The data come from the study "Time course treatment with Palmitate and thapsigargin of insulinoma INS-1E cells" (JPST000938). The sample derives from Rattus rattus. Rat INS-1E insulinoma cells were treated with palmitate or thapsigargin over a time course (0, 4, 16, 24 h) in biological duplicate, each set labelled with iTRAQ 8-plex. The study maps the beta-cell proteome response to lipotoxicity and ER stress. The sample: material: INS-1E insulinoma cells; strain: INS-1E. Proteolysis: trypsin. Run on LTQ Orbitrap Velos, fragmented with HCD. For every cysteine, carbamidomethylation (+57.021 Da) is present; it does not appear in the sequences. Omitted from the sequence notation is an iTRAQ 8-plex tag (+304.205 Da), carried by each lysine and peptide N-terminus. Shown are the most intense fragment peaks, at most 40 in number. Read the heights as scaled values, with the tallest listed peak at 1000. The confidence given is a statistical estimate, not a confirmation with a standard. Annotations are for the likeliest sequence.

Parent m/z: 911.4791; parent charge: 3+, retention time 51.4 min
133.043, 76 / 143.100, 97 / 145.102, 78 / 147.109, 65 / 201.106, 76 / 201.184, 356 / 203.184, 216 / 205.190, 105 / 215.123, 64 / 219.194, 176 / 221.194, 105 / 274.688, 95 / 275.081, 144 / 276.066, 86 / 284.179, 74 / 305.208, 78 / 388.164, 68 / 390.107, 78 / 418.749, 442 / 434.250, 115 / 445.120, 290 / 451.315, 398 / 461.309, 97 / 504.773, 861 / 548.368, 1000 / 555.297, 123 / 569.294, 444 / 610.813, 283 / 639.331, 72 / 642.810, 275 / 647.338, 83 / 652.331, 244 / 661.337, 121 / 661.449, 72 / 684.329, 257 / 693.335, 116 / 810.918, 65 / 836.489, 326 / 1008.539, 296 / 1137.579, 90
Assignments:
451.315  y1 +K
548.368  y2 +P
274.688  y2(2+)
661.449  y3 +L
461.309  b1 +R
836.489  b4 +FLD
418.749  b4(2+)
1008.539  b6 +GD
504.773  b6(2+)
1137.579  b7 +E
569.294  b7(2+)
642.810  b8(2+) +M(ox)
693.335  b9(2+) +T
684.329  b9-H2O(2+)
275.081  int CN
276.066  int DC
388.164  int CNL
390.107  int DCN
133.043  immonium C(cam)
305.208  intact tag
Ranked matches: {"RFLDGDEM(ox)TLADCNLLPK": "99%"}
Molecular formula: C104[13C]14H194N30[15N]2O37S2
Theoretical neutral mass: 2731.4134 Da
Error: +0.7 ppm
Bonds covered: 9 of 17
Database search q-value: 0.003
Source protein: Chloride intracellular channel protein 4 (Clic4, Q9Z0W7)
Protein positions: 177-194
Measured neutral mass: 2731.415 Da